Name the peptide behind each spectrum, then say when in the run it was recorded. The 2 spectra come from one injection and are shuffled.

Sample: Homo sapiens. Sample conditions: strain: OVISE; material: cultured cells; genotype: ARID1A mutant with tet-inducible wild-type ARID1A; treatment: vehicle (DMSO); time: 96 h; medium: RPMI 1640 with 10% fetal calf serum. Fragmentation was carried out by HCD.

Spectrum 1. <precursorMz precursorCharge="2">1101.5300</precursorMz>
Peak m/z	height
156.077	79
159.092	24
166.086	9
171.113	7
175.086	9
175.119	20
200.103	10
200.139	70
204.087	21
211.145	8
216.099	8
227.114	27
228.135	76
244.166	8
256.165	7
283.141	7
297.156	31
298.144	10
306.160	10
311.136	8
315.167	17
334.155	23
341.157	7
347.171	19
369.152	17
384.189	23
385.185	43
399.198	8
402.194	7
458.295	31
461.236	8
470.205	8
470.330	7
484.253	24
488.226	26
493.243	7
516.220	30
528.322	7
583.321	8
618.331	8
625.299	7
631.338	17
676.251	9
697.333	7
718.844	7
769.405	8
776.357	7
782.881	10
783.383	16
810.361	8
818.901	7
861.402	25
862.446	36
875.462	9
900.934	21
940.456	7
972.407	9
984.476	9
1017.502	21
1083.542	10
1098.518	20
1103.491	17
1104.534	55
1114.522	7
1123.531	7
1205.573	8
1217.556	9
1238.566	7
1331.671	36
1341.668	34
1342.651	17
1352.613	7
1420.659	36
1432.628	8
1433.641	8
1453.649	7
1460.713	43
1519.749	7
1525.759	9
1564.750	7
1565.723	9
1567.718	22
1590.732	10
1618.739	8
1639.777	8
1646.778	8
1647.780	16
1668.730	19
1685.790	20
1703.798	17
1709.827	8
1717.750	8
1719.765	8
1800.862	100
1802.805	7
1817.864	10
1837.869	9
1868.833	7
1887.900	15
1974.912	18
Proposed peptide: NLSSPGWENISRPEAAQQAF, 99%
Interpreted peaks: y1 at 166.086, y4 at 493.243, y8 at 861.402, y9 at 1017.502, y10 at 1104.534, y12 at 1331.671, y13 at 1460.713, y14 at 1646.778, y15 at 1703.798, y16 at 1800.862, y16++ at 900.934, y17 at 1887.900, y18 at 1974.912, b2 at 228.135, b3 at 315.167, b4 at 402.194, b10 at 1098.518, b12 at 1341.668, b16 at 1709.827, b17 at 1837.869, y3-H2O at 347.171, y15-H2O at 1685.790, b3-H2O at 297.156, b3-NH3 at 298.144, b4-H2O at 384.189, a2 at 200.139, internal AQ at 200.103, internal PGW at 341.157, internal AAQQ at 399.198, internal PGWE at 470.205, internal PGWENI at 697.333, imm(W) at 159.092, y14 isotope at 1647.780
Elution time: 138.5 minutes

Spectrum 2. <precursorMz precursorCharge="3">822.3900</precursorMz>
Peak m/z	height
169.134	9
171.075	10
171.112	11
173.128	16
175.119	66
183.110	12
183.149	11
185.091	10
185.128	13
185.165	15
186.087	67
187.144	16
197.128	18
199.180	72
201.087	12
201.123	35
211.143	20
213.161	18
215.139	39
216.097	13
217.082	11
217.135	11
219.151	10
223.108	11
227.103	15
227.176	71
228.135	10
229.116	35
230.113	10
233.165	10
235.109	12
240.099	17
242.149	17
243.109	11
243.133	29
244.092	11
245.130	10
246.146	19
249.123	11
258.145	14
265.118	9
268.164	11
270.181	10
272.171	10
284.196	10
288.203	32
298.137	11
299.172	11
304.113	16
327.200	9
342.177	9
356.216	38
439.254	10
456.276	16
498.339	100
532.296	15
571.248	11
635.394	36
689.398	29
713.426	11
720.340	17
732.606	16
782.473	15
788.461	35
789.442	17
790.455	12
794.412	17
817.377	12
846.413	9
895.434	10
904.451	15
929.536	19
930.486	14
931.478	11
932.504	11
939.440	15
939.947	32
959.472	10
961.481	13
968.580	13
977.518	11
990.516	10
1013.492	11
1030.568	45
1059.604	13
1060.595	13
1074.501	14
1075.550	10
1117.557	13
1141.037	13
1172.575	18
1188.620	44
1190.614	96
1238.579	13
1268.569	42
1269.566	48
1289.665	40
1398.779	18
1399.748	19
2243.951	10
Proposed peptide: NASTDVAEC[Carbamidomethyl]DLVC[Carbamidomethyl]TFFHPLLR, 99%
Interpreted peaks: y1 at 175.119, y2 at 288.203, y4 at 498.339, y5 at 635.394, y6 at 782.473, y7 at 929.536, y9 at 1190.614, b2 at 186.087, internal STD at 304.113
Elution time: 213.7 minutes